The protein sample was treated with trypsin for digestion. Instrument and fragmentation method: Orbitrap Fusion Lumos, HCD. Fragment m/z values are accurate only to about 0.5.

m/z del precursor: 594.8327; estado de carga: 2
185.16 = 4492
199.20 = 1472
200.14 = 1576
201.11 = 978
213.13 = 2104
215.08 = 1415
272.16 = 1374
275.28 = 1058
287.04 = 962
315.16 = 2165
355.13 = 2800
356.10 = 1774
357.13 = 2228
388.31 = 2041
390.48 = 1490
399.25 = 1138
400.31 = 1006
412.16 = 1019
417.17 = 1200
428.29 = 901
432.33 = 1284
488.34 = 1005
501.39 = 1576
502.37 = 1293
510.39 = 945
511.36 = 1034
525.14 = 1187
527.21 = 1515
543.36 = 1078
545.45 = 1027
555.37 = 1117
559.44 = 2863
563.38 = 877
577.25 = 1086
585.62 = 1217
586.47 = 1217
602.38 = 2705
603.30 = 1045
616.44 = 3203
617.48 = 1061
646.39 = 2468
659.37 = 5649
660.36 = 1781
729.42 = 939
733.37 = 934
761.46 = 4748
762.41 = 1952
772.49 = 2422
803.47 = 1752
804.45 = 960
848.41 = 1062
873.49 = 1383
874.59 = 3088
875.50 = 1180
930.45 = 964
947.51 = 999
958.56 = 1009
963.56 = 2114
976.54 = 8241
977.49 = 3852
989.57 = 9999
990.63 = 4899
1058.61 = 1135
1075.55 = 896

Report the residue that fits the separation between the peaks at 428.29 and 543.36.
The observed gap, 115.07, agrees with the residue mass of aspartate (D), 115.03.

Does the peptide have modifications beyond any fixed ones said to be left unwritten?
Negative.

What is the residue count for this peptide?
Length: 11 residues.

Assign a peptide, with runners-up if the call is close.
AKDIDTILSGR - 0.99

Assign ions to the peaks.
432.33 [y4]; 545.45 [y5]; 646.39 [y6]; 761.46 [y7]; 874.59 [y8]; 989.57 [y9]; 559.44 [y10^2+]; 200.14 [b2]; 315.16 [b3]; 428.29 [b4]; 543.36 [b5]; 762.41 [y7 iso1]; 875.50 [y8 iso1]; 990.63 [y9 iso1]

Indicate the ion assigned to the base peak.
The peak at m/z 989.57 belongs to y9, i.e. the last 9 residues (DIDTILSGR), charge 1+.